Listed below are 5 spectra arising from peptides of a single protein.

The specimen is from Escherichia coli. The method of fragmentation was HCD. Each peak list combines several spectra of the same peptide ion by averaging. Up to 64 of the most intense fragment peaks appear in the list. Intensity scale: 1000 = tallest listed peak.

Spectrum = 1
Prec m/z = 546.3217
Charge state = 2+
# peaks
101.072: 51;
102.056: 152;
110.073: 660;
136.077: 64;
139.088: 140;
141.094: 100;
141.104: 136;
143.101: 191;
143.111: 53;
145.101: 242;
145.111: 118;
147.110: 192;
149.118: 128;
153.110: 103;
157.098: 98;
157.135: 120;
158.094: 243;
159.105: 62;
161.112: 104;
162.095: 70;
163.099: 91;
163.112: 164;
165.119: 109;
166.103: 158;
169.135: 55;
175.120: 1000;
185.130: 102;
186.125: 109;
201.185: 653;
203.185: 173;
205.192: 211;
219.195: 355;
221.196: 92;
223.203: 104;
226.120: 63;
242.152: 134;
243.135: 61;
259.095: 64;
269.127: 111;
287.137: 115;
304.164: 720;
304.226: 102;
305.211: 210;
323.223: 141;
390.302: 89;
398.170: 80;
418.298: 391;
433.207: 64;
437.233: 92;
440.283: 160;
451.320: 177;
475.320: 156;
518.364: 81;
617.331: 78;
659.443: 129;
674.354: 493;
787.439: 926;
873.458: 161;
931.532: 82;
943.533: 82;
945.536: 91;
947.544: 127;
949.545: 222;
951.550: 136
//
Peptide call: (itraq8)-LGALEER, probability 99%
Fragment annotation: 175.120 is y1, 304.164 is y2, 674.354 is y6, 418.298 is b1, 158.094 is y1-17, 305.211 is whole tag, 475.320 is b2, 102.056 is imm(E), 242.152 is int GAL, 659.443 is b4, 287.137 is y2-17, 390.302 is a1, 518.364 is a3, 617.331 is y5, 433.207 is y3

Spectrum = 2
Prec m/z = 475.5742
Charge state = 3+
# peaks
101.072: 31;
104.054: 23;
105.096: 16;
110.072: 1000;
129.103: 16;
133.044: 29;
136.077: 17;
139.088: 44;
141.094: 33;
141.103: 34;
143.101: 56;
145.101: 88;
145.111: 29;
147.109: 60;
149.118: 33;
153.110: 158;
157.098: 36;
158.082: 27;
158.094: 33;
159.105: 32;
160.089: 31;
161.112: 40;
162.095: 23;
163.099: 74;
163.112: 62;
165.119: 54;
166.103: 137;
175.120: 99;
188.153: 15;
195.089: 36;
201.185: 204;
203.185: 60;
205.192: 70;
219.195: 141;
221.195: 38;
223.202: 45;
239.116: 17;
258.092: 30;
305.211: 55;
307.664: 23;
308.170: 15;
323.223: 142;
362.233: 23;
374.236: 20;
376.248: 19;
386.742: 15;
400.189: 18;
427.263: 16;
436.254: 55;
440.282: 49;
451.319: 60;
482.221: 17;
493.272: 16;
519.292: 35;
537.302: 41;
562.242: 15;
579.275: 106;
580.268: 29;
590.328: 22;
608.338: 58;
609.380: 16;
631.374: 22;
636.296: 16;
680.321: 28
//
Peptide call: (itraq8)-MTAHTPC(cam)FR, probability 99%
Fragment annotation: 110.072 is imm(H), 579.275 is y4, 175.120 is y1, 608.338 is b3, 436.254 is b1, 305.211 is whole tag, 537.302 is b2, 519.292 is b2-18, 158.094 is y1-17, 133.044 is imm(C(cam)), 680.321 is y5, 104.054 is imm(M), 590.328 is b3-18, 400.189 is y6-18(2+), 482.221 is y3, 562.242 is y4-17

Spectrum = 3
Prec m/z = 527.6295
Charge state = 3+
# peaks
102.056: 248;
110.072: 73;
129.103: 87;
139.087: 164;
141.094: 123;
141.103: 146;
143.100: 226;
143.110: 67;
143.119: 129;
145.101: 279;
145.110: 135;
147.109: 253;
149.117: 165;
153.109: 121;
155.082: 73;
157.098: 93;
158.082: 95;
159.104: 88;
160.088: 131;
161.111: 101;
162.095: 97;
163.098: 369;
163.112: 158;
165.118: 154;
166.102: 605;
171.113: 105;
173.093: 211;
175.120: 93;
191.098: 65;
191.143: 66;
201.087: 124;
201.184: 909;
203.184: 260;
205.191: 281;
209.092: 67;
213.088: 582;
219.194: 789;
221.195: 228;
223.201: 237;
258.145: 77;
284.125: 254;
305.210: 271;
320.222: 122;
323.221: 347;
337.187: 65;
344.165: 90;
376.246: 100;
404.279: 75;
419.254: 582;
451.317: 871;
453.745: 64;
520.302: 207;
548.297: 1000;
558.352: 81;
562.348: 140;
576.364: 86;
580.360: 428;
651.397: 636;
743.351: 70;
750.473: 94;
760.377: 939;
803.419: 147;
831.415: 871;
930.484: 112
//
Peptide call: (itraq8)-NEPDAVAEK(itraq8), probability 99%
Fragment annotation: 548.297 is b2, 760.377 is b4, 451.317 is y1, 831.415 is b5, 651.397 is y3, 419.254 is b1, 580.360 is y2, 305.210 is whole tag, 284.125 is int PDA, 102.056 is imm(E), 520.302 is a2, 803.419 is a5, 562.348 is y2-18, 930.484 is b6, 743.351 is b4-17

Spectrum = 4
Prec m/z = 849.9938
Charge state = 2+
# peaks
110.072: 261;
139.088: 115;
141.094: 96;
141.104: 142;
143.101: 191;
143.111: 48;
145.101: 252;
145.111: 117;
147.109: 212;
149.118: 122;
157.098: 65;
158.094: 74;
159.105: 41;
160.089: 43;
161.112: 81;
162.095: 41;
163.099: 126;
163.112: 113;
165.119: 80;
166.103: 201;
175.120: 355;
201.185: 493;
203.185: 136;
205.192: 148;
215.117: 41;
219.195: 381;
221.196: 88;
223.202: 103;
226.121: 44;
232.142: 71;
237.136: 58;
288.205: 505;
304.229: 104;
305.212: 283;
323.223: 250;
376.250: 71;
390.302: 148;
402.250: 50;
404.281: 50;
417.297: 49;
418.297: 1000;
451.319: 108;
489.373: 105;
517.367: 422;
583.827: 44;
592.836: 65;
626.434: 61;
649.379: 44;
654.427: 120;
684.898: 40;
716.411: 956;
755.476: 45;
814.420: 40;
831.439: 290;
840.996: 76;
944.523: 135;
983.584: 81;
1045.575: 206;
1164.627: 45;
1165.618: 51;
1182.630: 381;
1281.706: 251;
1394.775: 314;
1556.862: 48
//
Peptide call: (itraq8)-LVHTLN(deam)GSGLAVGR, probability 99%
Fragment annotation: 418.297 is b1, 716.411 is y8, 517.367 is b2, 1182.630 is y12, 175.120 is y1, 831.439 is y9, 305.212 is whole tag, 110.072 is imm(H), 1281.706 is y13, 1045.575 is y11, 390.302 is a1, 944.523 is y10, 654.427 is b3, 489.373 is a2, 983.584 is b6, 840.996 is precursor-18(2+), 158.094 is y1-17, 232.142 is y2, 157.098 is int VG, 592.836 is b9(2+), 626.434 is a3, 237.136 is int VH, 1165.618 is y12-18 13C, 402.250 is y4, 1164.627 is y12-18, 755.476 is b4, 649.379 is b10(2+), 583.827 is b9-18(2+), 215.117 is y2-17, 684.898 is b11(2+), 814.420 is y9-17

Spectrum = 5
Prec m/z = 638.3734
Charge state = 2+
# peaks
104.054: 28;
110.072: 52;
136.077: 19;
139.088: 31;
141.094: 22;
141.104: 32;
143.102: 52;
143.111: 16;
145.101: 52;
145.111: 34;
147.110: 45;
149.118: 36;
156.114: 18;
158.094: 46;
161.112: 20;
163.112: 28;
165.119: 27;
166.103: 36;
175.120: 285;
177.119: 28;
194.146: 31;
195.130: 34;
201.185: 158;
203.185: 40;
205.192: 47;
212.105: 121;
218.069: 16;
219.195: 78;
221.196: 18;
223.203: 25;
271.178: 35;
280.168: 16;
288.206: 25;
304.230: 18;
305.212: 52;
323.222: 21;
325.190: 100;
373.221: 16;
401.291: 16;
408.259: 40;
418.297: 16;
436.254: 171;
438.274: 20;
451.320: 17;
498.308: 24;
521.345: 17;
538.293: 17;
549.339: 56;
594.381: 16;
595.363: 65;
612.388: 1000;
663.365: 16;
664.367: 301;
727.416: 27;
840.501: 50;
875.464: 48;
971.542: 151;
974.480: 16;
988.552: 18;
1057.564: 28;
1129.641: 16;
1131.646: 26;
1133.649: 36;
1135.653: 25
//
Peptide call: (itraq8)-MLDPNLLR, probability 99%
Fragment annotation: 612.388 is y5, 664.367 is b3, 175.120 is y1, 436.254 is b1, 212.105 is int PN, 325.190 is int PNL, 595.363 is y5-17, 549.339 is b2, 305.212 is whole tag, 840.501 is y7, 875.464 is b5, 158.094 is y1-17, 408.259 is a1, 271.178 is y2-17, 104.054 is imm(M), 727.416 is y6, 288.206 is y2, 498.308 is y4-17, 438.274 is int PNLL, 988.552 is b6, 521.345 is a2, 401.291 is y3

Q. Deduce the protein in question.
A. Serine--tRNA ligase (serS, P0A8L1).

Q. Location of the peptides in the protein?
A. MLDPNLLR (1-8), NEPDAVAEK (9-17), LGALEER (30-36), MTAHTPCFR (260-268), LVHTLNGSGLAVGR (384-397).

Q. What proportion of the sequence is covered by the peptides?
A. Coverage by residue: 47 of 430 (11%).